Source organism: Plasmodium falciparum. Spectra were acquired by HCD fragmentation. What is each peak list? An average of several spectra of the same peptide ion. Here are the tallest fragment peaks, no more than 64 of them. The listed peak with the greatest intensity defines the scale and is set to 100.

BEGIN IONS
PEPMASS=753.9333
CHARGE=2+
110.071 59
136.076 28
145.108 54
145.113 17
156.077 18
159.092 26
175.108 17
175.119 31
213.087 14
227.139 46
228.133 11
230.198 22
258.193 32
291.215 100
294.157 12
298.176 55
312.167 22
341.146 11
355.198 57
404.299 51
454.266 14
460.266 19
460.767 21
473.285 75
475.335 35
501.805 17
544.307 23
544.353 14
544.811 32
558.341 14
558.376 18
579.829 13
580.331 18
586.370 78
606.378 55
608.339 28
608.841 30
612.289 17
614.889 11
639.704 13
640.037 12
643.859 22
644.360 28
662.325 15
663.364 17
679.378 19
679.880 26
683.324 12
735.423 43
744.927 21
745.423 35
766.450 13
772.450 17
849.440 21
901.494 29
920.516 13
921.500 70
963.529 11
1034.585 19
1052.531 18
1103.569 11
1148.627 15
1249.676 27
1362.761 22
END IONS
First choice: (itraq4)-LTNLWEMALK(itraq4) (confidence 99%)
Molecular formula: C64[13C]6H115N15[15N]2O17S; Monoisotopic mass: 1505.8520 Da; Share of listed intensity explained: 48%; Backbone bonds with an ion: 9 of 9
Fragment matches:
- 291.215: y1
- 404.299: y2
- 475.335: y3
- 606.378: y4
- 735.423: y5
- 921.500: y6
- 1034.585: y7
- 1148.627: y8
- 1249.676: y9
- 258.193: b1
- 473.285: b3
- 586.370: b4
- 772.450: b5
- 901.494: b6
- 1103.569: b8
- 230.198: a1
- 558.376: a4
- 744.927: precursor-H2O^2
- 745.423: precursor-NH3^2
- 228.133: internal-NL
- 159.092: W immonium
- 145.108: intact tag